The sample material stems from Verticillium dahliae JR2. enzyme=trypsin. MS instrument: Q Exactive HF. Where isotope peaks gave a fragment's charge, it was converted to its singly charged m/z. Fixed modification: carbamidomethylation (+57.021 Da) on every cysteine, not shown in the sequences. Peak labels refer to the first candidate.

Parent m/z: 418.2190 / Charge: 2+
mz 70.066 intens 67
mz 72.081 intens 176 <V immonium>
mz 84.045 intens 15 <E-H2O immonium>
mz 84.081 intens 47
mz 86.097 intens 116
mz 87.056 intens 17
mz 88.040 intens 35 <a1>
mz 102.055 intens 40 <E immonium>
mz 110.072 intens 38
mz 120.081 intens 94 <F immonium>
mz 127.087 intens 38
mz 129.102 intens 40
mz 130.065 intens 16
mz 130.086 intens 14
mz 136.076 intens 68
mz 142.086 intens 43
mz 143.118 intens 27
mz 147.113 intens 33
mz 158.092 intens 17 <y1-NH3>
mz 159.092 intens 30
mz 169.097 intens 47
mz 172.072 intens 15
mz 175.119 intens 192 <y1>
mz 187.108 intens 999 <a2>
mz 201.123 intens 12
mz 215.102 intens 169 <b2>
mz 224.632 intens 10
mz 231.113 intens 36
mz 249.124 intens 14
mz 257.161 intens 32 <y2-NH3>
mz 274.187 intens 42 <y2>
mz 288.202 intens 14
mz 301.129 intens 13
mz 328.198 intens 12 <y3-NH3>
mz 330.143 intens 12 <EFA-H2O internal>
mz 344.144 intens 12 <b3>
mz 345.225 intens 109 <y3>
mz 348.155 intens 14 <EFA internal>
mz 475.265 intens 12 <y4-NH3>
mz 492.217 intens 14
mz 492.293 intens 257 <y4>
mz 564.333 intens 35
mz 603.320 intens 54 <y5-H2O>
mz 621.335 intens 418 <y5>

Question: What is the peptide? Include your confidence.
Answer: DVEFAVR - almost certain

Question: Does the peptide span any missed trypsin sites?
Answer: Missed sites: 0.